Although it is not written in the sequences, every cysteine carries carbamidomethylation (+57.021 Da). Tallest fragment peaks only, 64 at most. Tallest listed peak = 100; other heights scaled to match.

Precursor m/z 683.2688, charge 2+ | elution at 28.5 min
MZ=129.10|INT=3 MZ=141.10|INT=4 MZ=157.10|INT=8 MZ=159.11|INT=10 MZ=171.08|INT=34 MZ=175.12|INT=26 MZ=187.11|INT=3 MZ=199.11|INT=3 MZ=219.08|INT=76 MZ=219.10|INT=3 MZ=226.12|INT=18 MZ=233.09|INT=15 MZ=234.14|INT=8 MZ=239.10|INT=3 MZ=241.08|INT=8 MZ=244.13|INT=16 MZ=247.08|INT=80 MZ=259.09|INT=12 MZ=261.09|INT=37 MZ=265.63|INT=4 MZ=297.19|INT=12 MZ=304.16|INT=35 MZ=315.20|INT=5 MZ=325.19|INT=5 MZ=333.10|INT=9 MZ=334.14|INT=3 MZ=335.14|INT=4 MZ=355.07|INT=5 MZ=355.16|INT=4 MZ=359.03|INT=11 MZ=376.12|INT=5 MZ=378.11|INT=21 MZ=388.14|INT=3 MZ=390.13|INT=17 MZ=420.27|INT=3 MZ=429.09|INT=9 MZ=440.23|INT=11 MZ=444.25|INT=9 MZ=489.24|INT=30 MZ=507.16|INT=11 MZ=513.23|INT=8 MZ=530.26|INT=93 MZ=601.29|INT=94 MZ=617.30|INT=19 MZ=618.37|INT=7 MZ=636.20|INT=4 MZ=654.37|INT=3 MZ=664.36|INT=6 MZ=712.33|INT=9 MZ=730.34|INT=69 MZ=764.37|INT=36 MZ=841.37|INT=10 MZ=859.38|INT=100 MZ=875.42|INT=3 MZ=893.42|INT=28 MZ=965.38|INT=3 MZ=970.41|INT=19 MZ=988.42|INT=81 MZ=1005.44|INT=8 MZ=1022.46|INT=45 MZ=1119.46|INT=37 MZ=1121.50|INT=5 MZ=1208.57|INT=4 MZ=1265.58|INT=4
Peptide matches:
- DMMEEEAPEER 0.99
Mods: none | Molecular formula: C53H84N14O24S2 | Calculated mass: 1364.5224 Da | Error: +0.5 ppm | Backbone bonds with an ion: 8 of 10 | Protein: GON-4-like protein (GON4L, Q3T8J9)
Fragment annotation: 175.12: y_1 | 304.16: y_2 | 530.26: y_4 | 601.29: y_5 | 730.34: y_6 | 859.38: y_7 | 988.42: y_8 | 1119.46: y_9 | 247.08: b_2 | 378.11: b_3 | 507.16: b_4 | 636.20: b_5 | 513.23: y_4-NH3 | 712.33: y_6-H2O | 841.37: y_7-H2O | 970.41: y_8-H2O | 219.08: a_2 | 233.09: int ME-CO | 241.08: int EE-H2O | 259.09: int EE | 261.09: int ME | 388.14: int EEE | 390.13: int MEE

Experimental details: Sample: Homo sapiens. The peptides result from digestion with trypsin. Fragmentation type: HCD.